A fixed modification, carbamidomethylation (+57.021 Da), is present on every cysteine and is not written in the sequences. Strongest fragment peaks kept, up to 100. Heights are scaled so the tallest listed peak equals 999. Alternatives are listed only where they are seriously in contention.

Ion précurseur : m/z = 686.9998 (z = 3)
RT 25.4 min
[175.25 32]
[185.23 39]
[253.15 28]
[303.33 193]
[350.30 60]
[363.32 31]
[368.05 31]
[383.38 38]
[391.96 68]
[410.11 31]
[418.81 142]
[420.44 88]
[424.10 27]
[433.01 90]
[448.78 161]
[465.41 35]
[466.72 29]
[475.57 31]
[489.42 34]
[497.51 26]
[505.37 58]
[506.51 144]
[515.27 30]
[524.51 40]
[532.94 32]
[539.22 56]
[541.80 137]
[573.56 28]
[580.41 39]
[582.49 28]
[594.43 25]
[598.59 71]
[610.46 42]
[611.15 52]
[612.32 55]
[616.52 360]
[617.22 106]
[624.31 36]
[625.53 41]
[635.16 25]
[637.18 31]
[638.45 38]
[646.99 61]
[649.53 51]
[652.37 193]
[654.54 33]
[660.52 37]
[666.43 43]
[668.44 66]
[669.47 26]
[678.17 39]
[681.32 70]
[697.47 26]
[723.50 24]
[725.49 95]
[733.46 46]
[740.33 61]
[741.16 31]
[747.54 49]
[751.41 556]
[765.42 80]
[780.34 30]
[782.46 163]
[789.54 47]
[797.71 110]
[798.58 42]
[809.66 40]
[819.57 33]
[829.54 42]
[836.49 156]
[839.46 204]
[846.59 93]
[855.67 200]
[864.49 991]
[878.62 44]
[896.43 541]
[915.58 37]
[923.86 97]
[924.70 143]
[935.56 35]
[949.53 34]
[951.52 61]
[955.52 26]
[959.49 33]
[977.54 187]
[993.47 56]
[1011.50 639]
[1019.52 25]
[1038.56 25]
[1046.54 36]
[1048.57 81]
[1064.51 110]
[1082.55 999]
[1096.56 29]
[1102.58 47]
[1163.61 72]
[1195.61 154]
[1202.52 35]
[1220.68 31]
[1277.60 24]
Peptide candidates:
1. LVHDN[Deamidated]GNIIADGGGGYSDKR [98%]
Mods: deamidation on N5 | Molecular formula: C86H135N27O32 | Monoisotopic mass: 2057.9766 Da | Error: +0.4 ppm | Bonds covered: 16 of 19 | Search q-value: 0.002 | Observed mass: 2057.978 Da | Residues whose order the peaks leave open: L1-V2, G6-N7, S17-D18
Matched peaks: 175.25 [y1] | 185.23 [a2] | 303.33 [y2] | 350.30 [b3] | 420.44 [y8++] | 433.01 [b8++] | 448.78 [y9++] | 465.41 [b4] | 505.37 [y4] | 506.51 [y10++] | 541.80 [y11++] | 580.41 [b5] | 582.49 [b11++] | 616.52 [y18+++] | 668.44 [y5] | 669.47 [y5 isotope] | 725.49 [y6] | 751.41 [b7] | 765.42 [y7-NH3] | 782.46 [y7] | 797.71 [y16++] | 836.49 [a8] | 839.46 [y8] | 846.59 [y17-H2O++ or b8-H2O] | 855.67 [y17++] | 864.49 [b8] | 896.43 [y9] | 923.86 [y18++] | 977.54 [b9] | 1011.50 [y10] | 1048.57 [b10] | 1064.51 [y11-H2O] | 1082.55 [y11] | 1163.61 [b11] | 1195.61 [y12] | 1220.68 [b12] | 1277.60 [b13]

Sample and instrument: Sample conditions: run type: fraction series; organism: Candidatus Nanohaloarchaeum antarcticus with Halorubrum lacusprofundi (enrichment co-culture); material: cells (whole cell protein extract); extract: SDS-PAGE gel slice, in-gel trypsin digest; fraction: gel slice below 52 kDa. Enzymatic digestion was performed using trypsin. Measured on Orbitrap Fusion Lumos. Fragment m/z values are accurate only to about 0.5.